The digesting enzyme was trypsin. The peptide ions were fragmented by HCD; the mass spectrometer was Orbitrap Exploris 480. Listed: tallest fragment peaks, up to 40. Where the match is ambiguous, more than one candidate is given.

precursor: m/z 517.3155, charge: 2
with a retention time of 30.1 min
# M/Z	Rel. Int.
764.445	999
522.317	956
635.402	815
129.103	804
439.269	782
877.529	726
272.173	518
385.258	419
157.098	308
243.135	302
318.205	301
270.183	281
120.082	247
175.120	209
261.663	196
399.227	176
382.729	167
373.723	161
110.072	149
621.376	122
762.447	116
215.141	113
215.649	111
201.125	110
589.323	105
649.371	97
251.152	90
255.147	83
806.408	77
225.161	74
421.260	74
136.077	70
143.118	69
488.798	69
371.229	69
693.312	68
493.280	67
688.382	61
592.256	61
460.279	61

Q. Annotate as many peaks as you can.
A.
  175.12 y1
  272.17 y2
  385.26 y3
  522.32 y4
  261.66 y4^2
  635.40 y5
  318.21 y5^2
  764.45 y6
  382.73 y6^2
  877.53 y7
  439.27 y7^2
  488.80 y8^2
  157.10 b2
  270.18 b3
  399.23 b4
  649.37 b6
  255.15 y2-17
  373.72 y6-18^2
  129.10 a2
  371.23 a4
  621.38 a6
  215.14 internal LE-28
  243.14 internal LE
  251.15 internal LH
  493.28 internal LELH
  110.07 imm(H)

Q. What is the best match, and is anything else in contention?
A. GVLELHLPR (confidence 99%)